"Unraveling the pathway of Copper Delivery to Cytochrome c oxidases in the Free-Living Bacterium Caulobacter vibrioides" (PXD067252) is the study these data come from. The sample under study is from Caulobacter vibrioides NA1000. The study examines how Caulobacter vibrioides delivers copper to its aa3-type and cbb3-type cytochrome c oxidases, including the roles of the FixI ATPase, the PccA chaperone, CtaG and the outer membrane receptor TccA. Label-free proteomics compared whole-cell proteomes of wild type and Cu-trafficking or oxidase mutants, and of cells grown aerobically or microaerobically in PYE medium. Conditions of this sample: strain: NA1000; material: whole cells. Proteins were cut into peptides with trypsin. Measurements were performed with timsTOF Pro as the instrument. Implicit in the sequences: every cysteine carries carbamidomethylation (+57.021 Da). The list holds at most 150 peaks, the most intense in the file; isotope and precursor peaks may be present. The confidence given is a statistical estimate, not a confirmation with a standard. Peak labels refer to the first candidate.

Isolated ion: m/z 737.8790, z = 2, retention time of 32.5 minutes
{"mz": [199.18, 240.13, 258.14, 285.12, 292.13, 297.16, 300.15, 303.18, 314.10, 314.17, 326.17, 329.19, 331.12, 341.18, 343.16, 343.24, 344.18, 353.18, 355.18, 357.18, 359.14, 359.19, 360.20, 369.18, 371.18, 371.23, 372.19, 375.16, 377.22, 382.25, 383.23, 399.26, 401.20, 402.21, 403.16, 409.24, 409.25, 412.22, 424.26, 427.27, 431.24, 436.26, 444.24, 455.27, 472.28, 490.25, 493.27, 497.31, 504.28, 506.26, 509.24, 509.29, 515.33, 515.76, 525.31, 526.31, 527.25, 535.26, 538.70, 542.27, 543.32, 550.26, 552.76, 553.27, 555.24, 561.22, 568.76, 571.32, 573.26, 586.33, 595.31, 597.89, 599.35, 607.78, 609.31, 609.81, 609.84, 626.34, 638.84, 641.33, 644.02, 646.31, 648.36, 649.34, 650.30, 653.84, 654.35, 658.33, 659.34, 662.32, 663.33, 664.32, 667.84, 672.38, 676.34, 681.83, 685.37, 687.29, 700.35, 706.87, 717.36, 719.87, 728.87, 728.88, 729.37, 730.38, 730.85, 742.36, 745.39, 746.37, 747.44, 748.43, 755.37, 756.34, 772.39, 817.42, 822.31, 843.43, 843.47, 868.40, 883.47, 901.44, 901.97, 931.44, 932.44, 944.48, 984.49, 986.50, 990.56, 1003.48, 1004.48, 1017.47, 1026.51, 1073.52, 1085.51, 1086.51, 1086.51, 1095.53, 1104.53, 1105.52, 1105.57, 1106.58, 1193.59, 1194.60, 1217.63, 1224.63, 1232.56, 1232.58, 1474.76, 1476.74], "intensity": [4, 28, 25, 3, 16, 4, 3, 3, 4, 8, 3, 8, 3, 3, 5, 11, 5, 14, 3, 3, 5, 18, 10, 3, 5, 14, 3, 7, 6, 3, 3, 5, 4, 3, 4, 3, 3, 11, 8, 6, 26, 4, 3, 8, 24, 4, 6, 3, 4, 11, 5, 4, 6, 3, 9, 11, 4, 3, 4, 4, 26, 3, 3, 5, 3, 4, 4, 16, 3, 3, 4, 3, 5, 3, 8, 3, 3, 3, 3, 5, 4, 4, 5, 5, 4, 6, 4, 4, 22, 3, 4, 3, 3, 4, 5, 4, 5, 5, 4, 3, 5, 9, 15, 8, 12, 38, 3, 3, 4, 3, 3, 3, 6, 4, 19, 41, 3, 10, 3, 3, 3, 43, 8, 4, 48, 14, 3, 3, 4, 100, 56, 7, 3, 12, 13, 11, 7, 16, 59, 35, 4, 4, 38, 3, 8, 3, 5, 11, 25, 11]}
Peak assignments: 303.18: y2, 431.24: y4, 659.34: y6, 730.38: y7, 817.42: y8, 932.44: y9, 1003.48: y10, 1104.53: y11, 552.76: y11(2+), 609.31: y12(2+), 258.14: b3, 371.23: b4, 472.28: b5, 543.32: b6, 658.33: b7, 931.44: b10, 641.33: y6-H2O, 357.18: y7-NH3(2+), 700.35: y14-H2O(2+), 240.13: b3-H2O, 525.31: b6-H2O, 1026.51: b11-H2O, 728.87: precursor-H2O(2+), 399.26: internal LLTA, 609.81: y12(2+) iso1, 729.37: precursor-H2O(2+) iso1, 1004.48: y10 iso1, 1105.52: y11 iso1
Proposed sequence: GSLLTADSADIAGQR - 0.99
Molecular formula: C60H103N19O24; Error: +0.8 ppm; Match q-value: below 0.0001; Neutral mass: 1473.743 Da; Order not fixed by the main ion series: G1-L3, A12-G13, Q14-R15